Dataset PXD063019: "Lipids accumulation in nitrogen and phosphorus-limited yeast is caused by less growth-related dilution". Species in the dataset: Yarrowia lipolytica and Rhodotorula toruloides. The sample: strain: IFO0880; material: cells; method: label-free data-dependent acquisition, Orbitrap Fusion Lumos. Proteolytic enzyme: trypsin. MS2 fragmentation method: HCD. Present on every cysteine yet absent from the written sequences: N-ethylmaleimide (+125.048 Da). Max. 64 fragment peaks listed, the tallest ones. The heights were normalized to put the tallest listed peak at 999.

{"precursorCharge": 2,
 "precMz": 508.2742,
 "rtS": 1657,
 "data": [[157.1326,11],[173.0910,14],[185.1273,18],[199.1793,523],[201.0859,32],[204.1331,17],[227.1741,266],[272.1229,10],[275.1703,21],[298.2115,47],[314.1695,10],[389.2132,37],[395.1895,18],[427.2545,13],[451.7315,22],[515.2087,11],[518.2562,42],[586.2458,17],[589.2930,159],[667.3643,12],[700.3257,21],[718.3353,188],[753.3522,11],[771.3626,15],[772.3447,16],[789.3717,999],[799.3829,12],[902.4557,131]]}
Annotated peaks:
- 157.13: internal-LA-CO
- 173.09: internal-AE-CO
- 185.13: internal-LA
- 199.18: a(2)
- 201.09: internal-AE
- 204.13: y(2)
- 227.17: b(2)
- 272.12: internal-AEA
- 275.17: y(3)
- 298.21: b(3)
- 314.17: internal-LAE
- 389.21: y(4)
- 395.19: y(8)^2
- 427.25: b(4)
- 451.73: y(9)^2
- 518.26: y(5)
- 589.29: y(6)
- 700.33: y(7)-H2O
- 718.34: y(7)
- 771.36: y(8)-H2O
- 772.34: y(8)-NH3
- 789.37: y(8)
- 902.46: y(9)
Match: LLAEAENAGK
Match confidence: confident, 99%
PTMs: none | Molecular formula: C43H74N12O16 | Calculated monoisotopic mass: 1014.5346 Da | Precursor mass error: -0.7 ppm | Share of listed intensity explained: 98% | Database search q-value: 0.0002 | Order not shown by the fragments: G9-K10